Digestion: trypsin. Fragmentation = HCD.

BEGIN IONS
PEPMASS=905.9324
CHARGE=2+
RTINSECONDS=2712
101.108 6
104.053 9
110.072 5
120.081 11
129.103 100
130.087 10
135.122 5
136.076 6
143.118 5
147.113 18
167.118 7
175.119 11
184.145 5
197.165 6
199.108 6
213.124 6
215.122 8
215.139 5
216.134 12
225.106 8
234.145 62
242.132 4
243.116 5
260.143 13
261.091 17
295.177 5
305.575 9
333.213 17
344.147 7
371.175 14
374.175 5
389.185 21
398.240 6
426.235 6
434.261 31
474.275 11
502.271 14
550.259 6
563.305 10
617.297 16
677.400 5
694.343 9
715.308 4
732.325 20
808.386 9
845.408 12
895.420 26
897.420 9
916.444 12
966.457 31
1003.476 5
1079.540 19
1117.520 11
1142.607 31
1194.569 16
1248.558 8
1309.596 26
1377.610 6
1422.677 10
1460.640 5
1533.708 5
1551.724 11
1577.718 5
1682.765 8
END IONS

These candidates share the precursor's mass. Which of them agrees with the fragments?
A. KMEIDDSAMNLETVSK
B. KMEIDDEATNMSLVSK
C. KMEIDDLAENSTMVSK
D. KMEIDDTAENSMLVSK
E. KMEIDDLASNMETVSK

Option: E; peptide: KMEIDDLASNMETVSK. b and y ions matched: 19 for A, 15 for B, 19 for C, 15 for D and 27 for E.

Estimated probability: 99%
Peak assignments:
mz,ion
129.10,y1-18
234.15,y2
966.46,y9
434.26,y4
1309.60,y12
895.42,y8
389.19,b3
732.33,b6
1079.54,y10
147.11,y1
261.09,int(ME)
333.21,y3
1194.57,y11
617.30,b5
371.18,b3-18
502.27,b4
260.14,b2
916.44,b8
216.13,y2-18
845.41,b7
474.28,a4
1551.72,y14
1117.52,b10
1422.68,y13
563.31,y5
130.09,y1-17
694.34,y6
897.42,p-17^2
104.05,imm(M)
808.39,y7
1248.56,b11
1682.77,y15
344.15,int(IDD)
1377.61,b12
101.11,a1
550.26,b10-18^2
374.18,int(MEI)
1460.64,b13-18
1003.48,b9
243.12,b2-17
1533.71,y14-18
1577.72,b14
242.13,b2-18